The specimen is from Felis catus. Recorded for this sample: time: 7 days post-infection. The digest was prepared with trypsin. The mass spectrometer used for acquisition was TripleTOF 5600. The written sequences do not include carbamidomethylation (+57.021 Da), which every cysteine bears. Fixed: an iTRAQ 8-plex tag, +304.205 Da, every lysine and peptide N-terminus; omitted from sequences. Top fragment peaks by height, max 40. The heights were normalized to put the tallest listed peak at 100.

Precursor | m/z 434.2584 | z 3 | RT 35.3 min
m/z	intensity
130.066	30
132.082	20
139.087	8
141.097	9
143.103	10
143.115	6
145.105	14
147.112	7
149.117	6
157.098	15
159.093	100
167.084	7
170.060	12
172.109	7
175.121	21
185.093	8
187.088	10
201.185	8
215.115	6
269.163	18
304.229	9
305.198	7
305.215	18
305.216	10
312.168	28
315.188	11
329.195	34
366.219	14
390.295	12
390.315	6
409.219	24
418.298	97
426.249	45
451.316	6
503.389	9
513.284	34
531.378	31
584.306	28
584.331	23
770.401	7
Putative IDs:
#1 LLWASPPGR, 99%
Molecular formula: C54[13C]7H97N16[15N]O14
Theoretical neutral mass: 1299.7606 Da
Precursor error: -5.6 ppm
Explained intensity: 68%
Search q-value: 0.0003
Protein match: CD45-associated protein (PTPRCAP, A0ABI8A7I2)
Position in protein: 82-90
Observed mass: 1299.753 Da
Order taken from the database: P7-G8
Assigned peaks: 157.10 [SP-CO internal], 159.09 [imm. W], 167.08 [SP-H2O internal], 175.12 [y1], 185.09 [SP internal], 215.12 [y2-NH3], 305.22 [whole tag], 312.17 [y3-NH3], 329.20 [y3], 390.30 [a1], 409.22 [y4-NH3], 418.30 [b1], 426.25 [y4], 503.39 [a2], 513.28 [y5], 531.38 [b2], 584.31 [y6], 770.40 [y7]